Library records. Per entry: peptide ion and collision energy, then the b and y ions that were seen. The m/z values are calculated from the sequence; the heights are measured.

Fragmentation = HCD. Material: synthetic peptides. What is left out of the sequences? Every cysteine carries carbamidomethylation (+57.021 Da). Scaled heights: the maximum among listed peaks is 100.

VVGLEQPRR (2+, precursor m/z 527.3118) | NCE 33
954.548 ... 8% "y8" / 879.505 ... 38% "b8" / 855.480 ... 75% "y7" /
798.458 ... 7% "y6" / 685.374 ... 25% "y5" / 626.351 ... 8% "b6" /
556.331 ... 37% "y4" / 498.292 ... 16% "b5" / 477.778 ... 100% "y8^2" /
440.256 ... 2% "b8^2" / 428.243 ... 71% "y7^2" / 399.733 ... 16% "y6^2" /
369.250 ... 9% "b4" / 343.191 ... 5% "y5^2" / 331.220 ... 2% "y2" /
278.669 ... 64% "y4^2" / 256.166 ... 51% "b3" / 199.144 ... 60% "b2" /
175.119 ... 85% "y1"

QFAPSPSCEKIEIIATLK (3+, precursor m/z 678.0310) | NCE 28
1028.671 ... 5% "y9" / 952.514 ... 9% "y17^2" / 943.490 ... 4% "b17^2" /
900.576 ... 8% "y8" / 878.979 ... 50% "y16^2" / 843.461 ... 100% "y15^2" /
794.934 ... 31% "y14^2" / 787.492 ... 9% "y7" / 751.418 ... 86% "y13^2" /
702.892 ... 5% "y12^2" / 658.450 ... 5% "y6" / 432.282 ... 5% "y4" /
361.245 ... 5% "y3" / 347.171 ... 17% "b3" / 276.134 ... 18% "b2" /
260.197 ... 8% "y2" / 147.113 ... 20% "y1"

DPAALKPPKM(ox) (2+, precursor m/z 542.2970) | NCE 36
918.541 ... 1% "b9" / 871.507 ... 14% "y8" / 800.470 ... 22% "y7" /
790.446 ... 1% "b8" / 729.433 ... 19% "y6" / 693.393 ... 1% "b7" /
616.349 ... 23% "y5" / 596.340 ... 1% "b6" / 488.254 ... 100% "y4" /
484.784 ... 36% "y9^2" / 468.245 ... 14% "b5" / 459.774 ... 1% "b9^2" /
436.257 ... 6% "y8^2" / 400.739 ... 4% "y7^2" / 395.727 ... 1% "b8^2" /
391.201 ... 7% "y3" / 365.220 ... 1% "y6^2" / 355.161 ... 45% "b4" /
347.200 ... 1% "b7^2" / 308.678 ... 1% "y5^2" / 294.148 ... 3% "y2" /
284.124 ... 60% "b3" / 213.087 ... 37% "b2" / 166.053 ... 20% "y1"

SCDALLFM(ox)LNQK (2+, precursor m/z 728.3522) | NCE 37
1208.634 ... 2% "y10" / 1093.607 ... 3% "y9" / 1022.570 ... 4% "y8" /
909.486 ... 14% "y7" / 807.371 ... 1% "b7" / 796.402 ... 20% "y6" /
660.302 ... 1% "b6" / 649.334 ... 15% "y5" / 547.218 ... 7% "b5" /
502.298 ... 29% "y4" / 434.134 ... 36% "b4" / 389.214 ... 41% "y3" /
363.097 ... 100% "b3" / 275.171 ... 13% "y2" / 248.070 ... 49% "b2" /
147.113 ... 10% "y1"

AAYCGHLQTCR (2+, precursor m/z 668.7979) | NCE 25
1194.514 ... 2% "y9" / 1031.451 ... 8% "y8" / 1002.446 ... 3% "b9" /
901.398 ... 4% "b8" / 871.420 ... 19% "y7" / 814.399 ... 5% "y6" /
773.340 ... 8% "b7" / 677.340 ... 14% "y5" / 660.256 ... 100% "b6" /
633.279 ... 11% "y10^2" / 597.761 ... 38% "y9^2" / 564.256 ... 11% "y4" /
516.229 ... 18% "y8^2" / 436.197 ... 7% "y3" / 407.703 ... 3% "y6^2" /
306.145 ... 3% "b3" / 175.119 ... 6% "y1" / 143.081 ... 1% "b2"